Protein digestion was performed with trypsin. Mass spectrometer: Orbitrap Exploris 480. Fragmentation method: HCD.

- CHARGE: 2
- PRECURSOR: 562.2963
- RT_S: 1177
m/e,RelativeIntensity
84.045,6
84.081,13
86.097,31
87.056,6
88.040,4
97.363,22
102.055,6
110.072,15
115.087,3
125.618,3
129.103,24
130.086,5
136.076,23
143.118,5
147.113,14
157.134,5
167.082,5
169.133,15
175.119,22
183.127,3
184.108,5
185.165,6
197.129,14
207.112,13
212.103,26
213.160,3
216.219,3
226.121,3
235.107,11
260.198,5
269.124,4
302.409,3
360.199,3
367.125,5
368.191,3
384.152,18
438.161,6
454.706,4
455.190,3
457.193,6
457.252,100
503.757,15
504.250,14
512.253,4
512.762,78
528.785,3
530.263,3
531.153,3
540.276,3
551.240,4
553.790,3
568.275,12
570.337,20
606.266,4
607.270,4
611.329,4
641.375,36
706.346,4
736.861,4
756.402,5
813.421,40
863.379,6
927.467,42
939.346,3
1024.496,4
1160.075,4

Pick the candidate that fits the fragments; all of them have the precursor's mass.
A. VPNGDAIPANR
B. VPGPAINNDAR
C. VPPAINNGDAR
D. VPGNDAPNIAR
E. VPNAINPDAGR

A, namely VPNGDAIPANR. b and y ions that find a matching peak: 11 for A, 4 for B, 4 for C, 8 for D and 5 for E.

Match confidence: very strong
What each peak is:
y4: 457.252
y10(2+): 512.762
y9: 927.467
y8: 813.421
y6: 641.375
imm(L/I): 86.097
int. PN: 212.103
y1: 175.119
y5: 570.337
int. PNGD: 384.152
a2: 169.133
y10-H2O(2+): 503.757
y10-NH3(2+): 504.250
b2: 197.129
int. PNGDAI: 568.275
imm(N): 87.056
int. PN-CO: 184.108
y7: 756.402
int. PNG: 269.124
imm(D): 88.040
int. PNGDA: 455.190
y3: 360.199
b4: 368.191